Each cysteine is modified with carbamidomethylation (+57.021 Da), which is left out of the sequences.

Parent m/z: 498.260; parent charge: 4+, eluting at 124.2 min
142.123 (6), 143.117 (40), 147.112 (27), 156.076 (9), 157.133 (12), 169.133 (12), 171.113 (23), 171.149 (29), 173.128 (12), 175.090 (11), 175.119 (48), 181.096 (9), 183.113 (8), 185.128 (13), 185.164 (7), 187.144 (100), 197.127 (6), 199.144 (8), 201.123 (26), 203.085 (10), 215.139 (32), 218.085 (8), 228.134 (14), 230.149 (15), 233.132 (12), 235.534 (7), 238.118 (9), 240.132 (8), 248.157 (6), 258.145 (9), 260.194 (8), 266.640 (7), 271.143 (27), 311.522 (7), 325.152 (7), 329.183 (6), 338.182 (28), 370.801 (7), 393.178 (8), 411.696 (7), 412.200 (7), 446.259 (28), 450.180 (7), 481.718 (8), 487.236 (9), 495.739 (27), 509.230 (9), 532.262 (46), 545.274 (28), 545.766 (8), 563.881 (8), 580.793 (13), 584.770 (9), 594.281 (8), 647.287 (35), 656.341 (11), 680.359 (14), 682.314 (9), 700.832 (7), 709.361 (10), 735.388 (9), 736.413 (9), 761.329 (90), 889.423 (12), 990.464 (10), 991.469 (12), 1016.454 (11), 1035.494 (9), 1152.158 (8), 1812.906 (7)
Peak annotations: 175.119 = y1, 338.182 = y2, 532.262 = y4, 647.287 = y5, 761.329 = y6, 889.423 = y7, 990.464 = y8, 495.739 = y8++, 545.274 = y9++, 580.793 = y10++, 709.361 = y13++, 258.145 = b2, 240.132 = b2-H2O, 230.149 = a2, 329.183 = int(ALGS), 991.469 = y8 isotope
Candidate: [+43.0058]-TLMALGSLAVTKNDGHYR
Conf.: 0.99
Elemental formula: C85H140N26O27S; Calculated monoisotopic mass: 1989.0102 Da; Source protein: Transgelin (TAGLN, Q01995); Species: Homo sapiens; Measured neutral mass: 1989.011 Da; Order not shown by the fragments: T1-L2, M3-L5, G6-L8, G15-H16

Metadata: Taxon: Homo sapiens. Extracellular matrix remodelling in varicose saphenous veins was compared with normal saphenous veins using proteomics. ECM proteins were sequentially extracted with NaCl and guanidine hydrochloride from tissue of six patients per group. Experimental condition: material: saphenous vein tissue; clinical group: varicose vein; extract: 0.5 M NaCl extract. For digestion, trypsin was used. Dissociation method: HCD.